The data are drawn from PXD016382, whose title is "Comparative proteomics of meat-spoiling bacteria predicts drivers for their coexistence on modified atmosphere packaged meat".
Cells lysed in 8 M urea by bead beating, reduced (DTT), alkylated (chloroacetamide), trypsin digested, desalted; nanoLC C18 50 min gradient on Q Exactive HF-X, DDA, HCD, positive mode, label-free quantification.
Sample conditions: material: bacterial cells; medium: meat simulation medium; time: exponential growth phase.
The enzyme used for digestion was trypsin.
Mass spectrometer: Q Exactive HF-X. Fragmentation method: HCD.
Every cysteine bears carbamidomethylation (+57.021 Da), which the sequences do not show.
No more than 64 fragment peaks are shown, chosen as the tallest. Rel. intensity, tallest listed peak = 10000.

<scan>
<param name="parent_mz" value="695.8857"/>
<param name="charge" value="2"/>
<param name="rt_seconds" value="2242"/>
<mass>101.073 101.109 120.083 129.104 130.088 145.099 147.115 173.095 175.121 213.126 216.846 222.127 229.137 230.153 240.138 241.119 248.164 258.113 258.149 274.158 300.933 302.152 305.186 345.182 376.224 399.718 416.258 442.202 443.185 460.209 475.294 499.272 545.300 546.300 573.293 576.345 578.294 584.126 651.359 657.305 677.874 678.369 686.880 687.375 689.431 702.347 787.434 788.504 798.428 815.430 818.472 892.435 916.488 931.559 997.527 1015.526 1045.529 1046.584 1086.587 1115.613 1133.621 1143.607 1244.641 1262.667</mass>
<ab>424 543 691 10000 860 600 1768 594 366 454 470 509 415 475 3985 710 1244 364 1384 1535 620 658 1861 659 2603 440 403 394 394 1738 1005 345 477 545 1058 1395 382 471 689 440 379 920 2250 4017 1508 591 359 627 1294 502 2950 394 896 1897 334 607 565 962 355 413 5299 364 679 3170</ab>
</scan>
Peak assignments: y1 +K (147.115) | y2 +T (248.164) | y3 +G (305.186) | y4 +A (376.224) | y5 +V (475.294) | y6 +T (576.345) | y7 +L (689.431) | y8 +E (818.472) | y9 +I (931.559) | y10 +D (1046.584) | y11 +S (1133.621) | y12 +E (1262.667) | b2 +KE (258.149) | b3 +S (345.182) | b4 +D (460.209) | b5 +I (573.293) | b6 +E (702.347) | b7 +L (815.430) | b10 +TVA (1086.587) | b11 +G (1143.607) | b12 +T (1244.641) | y1-H2O (129.104) | y1-NH3 (130.088) | y11-H2O (1115.613) | b2-H2O (240.138) | b2-NH3 (241.119) | b4-H2O (442.202) | b4-NH3 (443.185) | b9-H2O (997.527) | b9-H2O²⁺ (499.272) | a1 (101.109) | a2 (230.153) | a5 (545.300) | a7 (787.434) | prec-H2O²⁺ (686.880) | prec-NH3²⁺ (687.375)
Leading candidate: KESDIELTVAGTK
Estimated confidence: 0.99
Next best: nothing close
Chemical formula: C59H103N15O23
Calculated monoisotopic mass: 1389.7351 Da
Error: +15.6 ppm
Intensity explained: 78%
Cleavages seen: 12 of 12
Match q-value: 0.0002
From protein: Polyribonucleotide nucleotidyltransferase (pnp, A0A1D2KHP7)
Organism: Brochothrix thermosphacta
Measured neutral mass: 1389.757 Da